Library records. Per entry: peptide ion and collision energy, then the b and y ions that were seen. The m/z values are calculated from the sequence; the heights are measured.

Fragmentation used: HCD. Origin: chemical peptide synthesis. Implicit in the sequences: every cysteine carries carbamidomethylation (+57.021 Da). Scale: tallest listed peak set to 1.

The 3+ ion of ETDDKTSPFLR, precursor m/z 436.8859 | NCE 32
175.119 (0.31) "y1"
231.098 (0.02) "b2"
266.666 (0.47) "y4(2+)"
288.203 (0.31) "y2"
310.182 (0.02) "y5(2+)"
424.753 (0.04) "y7(2+)"
435.271 (0.63) "y3"
482.267 (0.05) "y8(2+)"
511.227 (0.02) "b9(2+)"
532.324 (1.00) "y4"
539.780 (0.05) "y9(2+)"
619.356 (0.25) "y5"
720.404 (0.27) "y6"
848.499 (0.02) "y7"

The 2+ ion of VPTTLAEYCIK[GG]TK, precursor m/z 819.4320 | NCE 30
147.113 (0.11) "y1"
197.128 (0.21) "b2"
248.160 (0.18) "y2"
298.176 (0.21) "b3"
399.224 (0.14) "b4"
490.298 (0.26) "y3"
512.308 (0.12) "b5"
583.345 (0.09) "b6"
603.382 (0.13) "y4"
712.388 (0.10) "b7"
763.413 (0.23) "y5"
769.898 (0.74) "y12(2+)"
875.451 (0.08) "b8"
926.476 (0.47) "y6"
1055.519 (0.63) "y7"
1126.556 (1.00) "y8"
1239.640 (0.32) "y9"
1340.688 (0.28) "y10"
1441.736 (0.33) "y11"

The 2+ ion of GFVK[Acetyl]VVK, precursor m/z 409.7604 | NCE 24
147.113 (0.16) "y1"
205.097 (0.31) "b2"
246.181 (0.09) "y2"
304.166 (0.03) "b3"
307.715 (0.24) "y5(2+)"
345.250 (0.10) "y3"
381.250 (0.09) "y6(2+)"
474.271 (0.05) "b4"
515.355 (0.50) "y4"
573.340 (0.06) "b5"
614.424 (1.00) "y5"
672.408 (0.02) "b6"